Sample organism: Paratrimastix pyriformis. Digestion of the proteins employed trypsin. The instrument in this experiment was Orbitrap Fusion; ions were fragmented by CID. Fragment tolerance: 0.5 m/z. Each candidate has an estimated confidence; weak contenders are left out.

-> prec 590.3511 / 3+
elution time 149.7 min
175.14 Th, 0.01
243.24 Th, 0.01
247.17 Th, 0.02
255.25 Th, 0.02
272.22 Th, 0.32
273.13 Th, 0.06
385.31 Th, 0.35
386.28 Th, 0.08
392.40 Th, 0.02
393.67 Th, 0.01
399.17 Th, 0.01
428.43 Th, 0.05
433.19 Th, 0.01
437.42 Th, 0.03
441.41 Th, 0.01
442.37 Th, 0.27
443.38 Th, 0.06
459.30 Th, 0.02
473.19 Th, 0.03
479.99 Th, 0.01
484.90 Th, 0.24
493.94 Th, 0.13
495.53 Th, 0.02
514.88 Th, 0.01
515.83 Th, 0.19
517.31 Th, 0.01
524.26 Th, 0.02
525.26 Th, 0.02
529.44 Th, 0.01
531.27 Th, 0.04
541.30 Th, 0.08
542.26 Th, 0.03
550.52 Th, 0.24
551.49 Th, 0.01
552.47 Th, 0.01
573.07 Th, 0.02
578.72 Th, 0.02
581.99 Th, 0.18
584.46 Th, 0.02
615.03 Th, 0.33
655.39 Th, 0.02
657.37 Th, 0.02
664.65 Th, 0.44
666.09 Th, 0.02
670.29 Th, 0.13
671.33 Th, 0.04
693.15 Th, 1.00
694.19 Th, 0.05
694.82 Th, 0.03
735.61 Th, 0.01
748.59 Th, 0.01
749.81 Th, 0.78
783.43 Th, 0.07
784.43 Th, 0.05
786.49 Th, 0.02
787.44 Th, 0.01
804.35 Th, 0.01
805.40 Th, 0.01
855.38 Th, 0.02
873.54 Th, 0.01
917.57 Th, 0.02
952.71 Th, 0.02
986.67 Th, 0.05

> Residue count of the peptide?
15 residues long.

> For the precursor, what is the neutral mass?
First m/z − 1.00728, then × 3: 1768.031 Da.

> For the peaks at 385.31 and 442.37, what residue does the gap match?
A gap of 57.06 fits glycine (G), residue mass 57.02.

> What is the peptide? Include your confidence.
1. (+229.16)-ATALAESLLEVGIPR (secure, 99%)

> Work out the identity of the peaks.
272.22 y2+, 385.31 y3+, 386.28 y3+ iso1, 428.43 b7-H2O++, 437.42 b7++, 442.37 y4+, 443.38 y4+ iso1, 473.19 b3+, 484.90 b8-H2O++, 493.94 b8++, 541.30 y5+, 542.26 y5+ iso1, 550.52 b9++, 615.03 b10++, 664.65 b11++, 670.29 y6+, 671.33 y6+ iso1, 693.15 b12++, 749.81 b13++, 783.43 y7+, 786.49 b6+, 787.44 b6+ iso1, 986.67 b8+

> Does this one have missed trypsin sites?
Zero.

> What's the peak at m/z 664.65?
mz=664.65; ion=b11++; description=the first 11 residues (ATALAESLLEV), charge 2+